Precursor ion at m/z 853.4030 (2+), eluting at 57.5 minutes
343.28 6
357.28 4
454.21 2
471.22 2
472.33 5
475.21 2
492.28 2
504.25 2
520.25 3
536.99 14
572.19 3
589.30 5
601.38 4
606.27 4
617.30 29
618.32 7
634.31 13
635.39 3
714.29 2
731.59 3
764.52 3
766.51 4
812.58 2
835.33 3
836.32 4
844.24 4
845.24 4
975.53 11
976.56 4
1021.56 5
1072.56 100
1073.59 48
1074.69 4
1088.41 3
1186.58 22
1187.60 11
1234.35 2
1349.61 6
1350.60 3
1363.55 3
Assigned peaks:
y9	1072.56
y9 isotope	1073.59
b5-NH3	617.30
y10	1186.58
y9^2+	536.99
b5	634.31
y10 isotope	1187.60
y8	975.53
b5-NH3 isotope	618.32
y3	343.28
y11	1349.61
y4	472.33
y8 isotope	976.56
b3	357.28
y5	601.38
y11 isotope	1350.60
b5 isotope	635.39
b11	1363.55
b4	520.25
y6	764.52
a4	492.28
y4-H2O	454.21
b6-NH3	714.29
Proposed peptide: WGLYNPPNYEEPAR
Certainty: secure, 99%
Could also be: nothing close
Chemical formula: C79H108N20O23
Monoisotopic mass: 1704.7896 Da
Share of listed intensity explained: 84%
Backbone bonds with an ion: 8 of 13
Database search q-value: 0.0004
Precursor neutral mass: 1704.791 Da

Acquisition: Derived from Magallana gigas. The proteins were cleaved with trypsin. The fragmentation method was CID. Expect fragment mass errors of up to 0.5 m/z.